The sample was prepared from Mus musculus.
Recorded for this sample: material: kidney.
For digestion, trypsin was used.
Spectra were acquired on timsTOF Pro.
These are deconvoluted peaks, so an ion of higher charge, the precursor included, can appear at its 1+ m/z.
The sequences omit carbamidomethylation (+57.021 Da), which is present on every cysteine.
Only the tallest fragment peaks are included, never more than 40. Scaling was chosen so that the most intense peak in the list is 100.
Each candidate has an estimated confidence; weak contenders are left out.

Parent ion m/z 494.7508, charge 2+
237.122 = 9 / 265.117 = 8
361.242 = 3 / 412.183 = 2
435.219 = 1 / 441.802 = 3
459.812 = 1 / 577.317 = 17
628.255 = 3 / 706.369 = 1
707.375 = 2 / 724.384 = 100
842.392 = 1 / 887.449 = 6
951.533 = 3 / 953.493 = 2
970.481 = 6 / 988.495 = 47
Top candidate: TYFTDK[+86.0368]K [90%]
Chemical formula: C46H69N9O15
Monoisotopic mass: 987.4913 Da
Mass error: -4.3 ppm
Bonds covered: 5 of 6
Residues whose order the peaks leave open: T4-D5
Ions assigned: 237.122 a2 | 265.117 b2 | 361.242 y2 | 412.183 b3 | 435.219 y6-H2O++ | 577.317 y4 | 628.255 b5 | 706.369 y5-H2O | 724.384 y5 | 842.392 b6 | 887.449 y6 | 988.495 precursor